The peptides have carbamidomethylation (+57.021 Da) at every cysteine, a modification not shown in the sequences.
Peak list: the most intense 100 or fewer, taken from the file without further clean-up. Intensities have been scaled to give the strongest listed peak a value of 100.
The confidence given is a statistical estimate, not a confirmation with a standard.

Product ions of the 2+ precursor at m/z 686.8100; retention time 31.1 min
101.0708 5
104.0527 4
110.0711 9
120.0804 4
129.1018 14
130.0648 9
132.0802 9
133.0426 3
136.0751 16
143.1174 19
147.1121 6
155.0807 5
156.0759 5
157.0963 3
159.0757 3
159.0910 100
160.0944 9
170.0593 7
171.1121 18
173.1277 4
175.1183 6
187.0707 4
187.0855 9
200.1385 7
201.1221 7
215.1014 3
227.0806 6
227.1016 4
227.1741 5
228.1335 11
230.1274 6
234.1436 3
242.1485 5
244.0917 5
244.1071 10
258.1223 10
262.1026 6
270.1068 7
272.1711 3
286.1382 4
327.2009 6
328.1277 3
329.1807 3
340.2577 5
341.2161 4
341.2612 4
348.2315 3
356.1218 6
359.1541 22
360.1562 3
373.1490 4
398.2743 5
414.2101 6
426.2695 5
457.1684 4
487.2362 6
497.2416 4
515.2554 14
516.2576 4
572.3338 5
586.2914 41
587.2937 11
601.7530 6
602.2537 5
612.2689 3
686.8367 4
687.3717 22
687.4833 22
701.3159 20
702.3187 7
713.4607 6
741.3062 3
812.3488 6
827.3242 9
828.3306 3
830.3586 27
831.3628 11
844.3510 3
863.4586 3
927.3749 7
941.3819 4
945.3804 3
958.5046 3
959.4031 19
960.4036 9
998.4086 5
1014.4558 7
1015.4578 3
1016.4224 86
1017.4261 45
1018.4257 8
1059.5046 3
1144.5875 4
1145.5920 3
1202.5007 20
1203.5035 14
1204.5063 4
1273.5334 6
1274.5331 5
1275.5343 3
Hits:
1. VAWGEEDARPGDA (prob. 99%)
Molecular formula: C58H85N17O22; Calculated mass: 1371.6055 Da; Precursor error: -0.0 ppm; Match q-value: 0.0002
Ion assignments:
ion	m/z
y3	262.10
y4	359.15
y5	515.26
y6	586.29
y7	701.32
y8	830.36
y9	959.40
y10	1016.42
y11	1202.50
y11^2	601.75
y12	1273.53
b2	171.11
b4	414.21
b9	1014.46
y2-H2O	187.07
y3-H2O	244.09
y5-H2O	497.24
y8-H2O	812.35
y9-H2O	941.38
y10-H2O	998.41
a2	143.12
int(PG)	155.08
int(AW-CO)	230.13
int(WG)	244.11
int(AW)	258.12
int(PGD)	270.11
int(WGE)	373.15
imm(W)	159.09
imm(W) isotope	160.09
y4 isotope	360.16
y5 isotope	516.26
y6 isotope	587.29
y11^2 isotope	602.25
y7 isotope	702.32
y8 isotope	831.36
y9 isotope	960.40
b9 isotope	1015.46
y10 isotope	1017.43
y10 2nd isotope	1018.43
y11 isotope	1203.50
y11 2nd isotope	1204.51
y12 isotope	1274.53
y12 2nd isotope	1275.53

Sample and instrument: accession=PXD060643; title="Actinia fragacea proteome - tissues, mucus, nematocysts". Taxonomy: Actinia fragacea. The proteins underwent trypsin digestion. Measurements were performed with Q Exactive HF as the instrument.